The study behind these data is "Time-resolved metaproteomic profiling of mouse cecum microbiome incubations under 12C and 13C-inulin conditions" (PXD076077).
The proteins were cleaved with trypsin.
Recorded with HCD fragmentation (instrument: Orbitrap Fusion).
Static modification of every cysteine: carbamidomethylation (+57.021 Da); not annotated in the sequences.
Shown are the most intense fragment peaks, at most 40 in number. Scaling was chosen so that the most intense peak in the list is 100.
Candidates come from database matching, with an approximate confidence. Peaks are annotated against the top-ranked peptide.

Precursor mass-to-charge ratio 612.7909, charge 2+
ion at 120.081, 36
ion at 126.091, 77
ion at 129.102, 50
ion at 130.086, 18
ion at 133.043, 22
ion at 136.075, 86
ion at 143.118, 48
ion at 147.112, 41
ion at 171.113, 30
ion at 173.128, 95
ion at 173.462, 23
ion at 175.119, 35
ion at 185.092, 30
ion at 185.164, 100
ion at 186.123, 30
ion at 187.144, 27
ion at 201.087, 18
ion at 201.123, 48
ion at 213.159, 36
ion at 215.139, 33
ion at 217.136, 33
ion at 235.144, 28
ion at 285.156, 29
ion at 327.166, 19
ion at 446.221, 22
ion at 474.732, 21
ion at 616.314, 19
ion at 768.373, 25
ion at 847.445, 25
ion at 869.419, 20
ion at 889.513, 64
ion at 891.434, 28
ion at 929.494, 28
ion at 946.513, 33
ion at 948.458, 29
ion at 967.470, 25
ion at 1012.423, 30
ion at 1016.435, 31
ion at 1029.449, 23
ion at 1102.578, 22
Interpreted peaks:
185.164  a2
136.075  immonium Y
213.159  b2
175.119  y1
1012.423  y8
Potential peptides:
  IVDYLDDESR - 50%
  another sequence or form - 50%
Measured neutral mass: 1223.567 Da